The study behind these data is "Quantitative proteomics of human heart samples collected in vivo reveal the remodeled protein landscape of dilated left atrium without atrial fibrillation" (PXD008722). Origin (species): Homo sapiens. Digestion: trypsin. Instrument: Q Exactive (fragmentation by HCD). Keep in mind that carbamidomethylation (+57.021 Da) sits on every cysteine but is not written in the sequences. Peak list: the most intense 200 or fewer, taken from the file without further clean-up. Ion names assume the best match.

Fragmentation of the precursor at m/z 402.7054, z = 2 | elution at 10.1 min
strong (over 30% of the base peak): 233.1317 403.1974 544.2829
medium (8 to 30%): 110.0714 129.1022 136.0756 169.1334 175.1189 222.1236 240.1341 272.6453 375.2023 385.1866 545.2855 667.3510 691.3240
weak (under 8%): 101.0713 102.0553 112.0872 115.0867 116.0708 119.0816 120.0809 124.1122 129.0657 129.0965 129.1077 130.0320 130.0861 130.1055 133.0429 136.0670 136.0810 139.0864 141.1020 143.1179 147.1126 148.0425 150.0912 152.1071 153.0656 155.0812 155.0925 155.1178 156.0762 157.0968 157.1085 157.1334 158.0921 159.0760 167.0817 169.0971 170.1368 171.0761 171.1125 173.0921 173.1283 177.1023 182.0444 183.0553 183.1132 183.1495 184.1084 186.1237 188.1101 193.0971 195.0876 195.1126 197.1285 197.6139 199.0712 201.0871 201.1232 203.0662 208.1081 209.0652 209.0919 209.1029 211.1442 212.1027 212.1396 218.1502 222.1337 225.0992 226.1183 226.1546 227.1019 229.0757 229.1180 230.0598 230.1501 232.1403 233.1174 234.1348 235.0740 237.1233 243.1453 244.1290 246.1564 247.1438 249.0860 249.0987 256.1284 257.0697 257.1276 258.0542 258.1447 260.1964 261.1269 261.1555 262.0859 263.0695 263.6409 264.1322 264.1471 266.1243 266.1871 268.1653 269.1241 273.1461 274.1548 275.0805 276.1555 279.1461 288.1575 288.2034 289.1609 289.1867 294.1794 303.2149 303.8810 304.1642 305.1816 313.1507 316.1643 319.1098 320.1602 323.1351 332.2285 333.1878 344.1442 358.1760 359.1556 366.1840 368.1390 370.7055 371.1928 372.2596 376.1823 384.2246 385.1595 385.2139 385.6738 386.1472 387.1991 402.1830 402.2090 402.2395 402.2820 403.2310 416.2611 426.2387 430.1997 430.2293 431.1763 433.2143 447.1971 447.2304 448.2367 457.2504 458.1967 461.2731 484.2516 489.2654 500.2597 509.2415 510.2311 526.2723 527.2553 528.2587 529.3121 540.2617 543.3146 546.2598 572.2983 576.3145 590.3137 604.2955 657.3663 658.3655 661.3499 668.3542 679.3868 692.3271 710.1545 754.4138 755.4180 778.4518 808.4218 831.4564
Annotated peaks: 112.0872 = Imm-R-NH3, 157.1085 = y1-H2O, 158.0921 = y1-NH3, 159.0760 = int(TG), 175.1189 = y1, 183.1495 = int(LP-CO), 184.1084 = int(PN-CO), 197.1285 = b2-CH4SO, 211.1442 = int(LP), 212.1027 = int(PN), 232.1403 = y2, 233.1317 = a2, 234.1348 = a2+i, 261.1269 = b2, 263.6409 = y5-H2O^2, 264.1322 = y5-NH3^2, 272.6453 = y5^2, 273.1461 = y5^2+i, 294.1794 = b3-CH4SO, 313.1507 = int(PNT), 316.1643 = y3-NH3, 333.1878 = y3, 358.1760 = b3, 370.7055 = parent-CH4SO^2, 430.1997 = y4-NH3, 447.2304 = y4, 448.2367 = y4+i, 526.2723 = y5-H2O, 527.2553 = y5-NH3, 528.2587 = y5-NH3+i, 544.2829 = y5, 545.2855 = y5+i, 657.3663 = y6, 658.3655 = y6+i
Top candidate: M[+15.9949]LPNTGR (0.99)
PTMs: oxidation on M1
Molecular formula: C32H57N11O11S
Calculated monoisotopic mass: 803.3960 Da
Cleavages seen: 6 of 6
Taxon: Homo sapiens